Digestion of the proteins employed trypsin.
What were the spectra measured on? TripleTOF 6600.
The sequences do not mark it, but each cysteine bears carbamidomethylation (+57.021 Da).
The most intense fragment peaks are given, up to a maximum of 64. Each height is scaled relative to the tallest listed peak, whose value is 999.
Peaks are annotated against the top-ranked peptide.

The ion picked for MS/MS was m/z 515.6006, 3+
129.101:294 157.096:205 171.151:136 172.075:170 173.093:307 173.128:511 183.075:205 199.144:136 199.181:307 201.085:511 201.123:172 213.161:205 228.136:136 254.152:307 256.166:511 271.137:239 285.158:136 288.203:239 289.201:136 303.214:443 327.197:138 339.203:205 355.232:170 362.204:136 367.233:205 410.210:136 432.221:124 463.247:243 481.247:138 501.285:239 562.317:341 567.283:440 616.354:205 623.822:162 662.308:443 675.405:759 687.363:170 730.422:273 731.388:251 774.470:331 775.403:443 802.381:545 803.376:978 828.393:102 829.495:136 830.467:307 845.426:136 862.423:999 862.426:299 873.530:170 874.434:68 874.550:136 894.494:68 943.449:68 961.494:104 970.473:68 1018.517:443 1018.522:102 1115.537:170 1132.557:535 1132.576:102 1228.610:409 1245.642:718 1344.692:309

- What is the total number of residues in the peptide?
  Residues: 14.

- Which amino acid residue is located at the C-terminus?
  That is arginine (R).

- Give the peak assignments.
  a2 173.093; b2-H2O 183.075; b2 201.085; internal NGV 271.137; y2 303.214; y8^2+ 481.247; b6-NH3 567.283; y5 662.308; y6 775.403; y7 862.426; y8 961.494; y9 1018.517; y10-NH3 1115.537; y10 1132.557; y11-NH3 1228.610; y11 1245.642; y12 1344.692

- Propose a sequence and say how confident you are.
  EAVLNGVSLEDDKR [near certain]

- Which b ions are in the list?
  b2.

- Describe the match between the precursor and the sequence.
  Theoretical m/z = 515.6020, thus error = -2.7 ppm.